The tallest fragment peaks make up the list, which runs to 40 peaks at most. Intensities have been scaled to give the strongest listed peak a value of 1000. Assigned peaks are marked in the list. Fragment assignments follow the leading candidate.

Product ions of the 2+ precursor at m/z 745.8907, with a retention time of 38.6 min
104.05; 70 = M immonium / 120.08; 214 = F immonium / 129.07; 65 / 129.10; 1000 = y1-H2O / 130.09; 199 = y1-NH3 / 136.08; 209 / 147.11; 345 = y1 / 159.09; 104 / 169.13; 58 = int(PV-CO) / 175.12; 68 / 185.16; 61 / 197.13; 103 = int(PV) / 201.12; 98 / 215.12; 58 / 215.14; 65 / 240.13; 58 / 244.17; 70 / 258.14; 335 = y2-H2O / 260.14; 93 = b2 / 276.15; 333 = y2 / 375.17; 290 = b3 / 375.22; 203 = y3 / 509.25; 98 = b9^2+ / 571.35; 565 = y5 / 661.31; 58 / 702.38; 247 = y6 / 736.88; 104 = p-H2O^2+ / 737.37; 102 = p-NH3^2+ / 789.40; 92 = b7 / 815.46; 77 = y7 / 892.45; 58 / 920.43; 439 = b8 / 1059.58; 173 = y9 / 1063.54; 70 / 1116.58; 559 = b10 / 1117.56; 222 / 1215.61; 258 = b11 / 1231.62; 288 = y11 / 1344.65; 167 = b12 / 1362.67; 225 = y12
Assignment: KMDGPFLMPVVEK
Certainty: very strong
Mods: none
Bonds covered: 11 of 12
Neutral mass: 1489.767 Da
Order not fixed by the main ion series: P5-F6

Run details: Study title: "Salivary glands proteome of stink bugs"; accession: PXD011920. Proteins were subjected to digestion with trypsin. Acquired on Q Exactive Plus.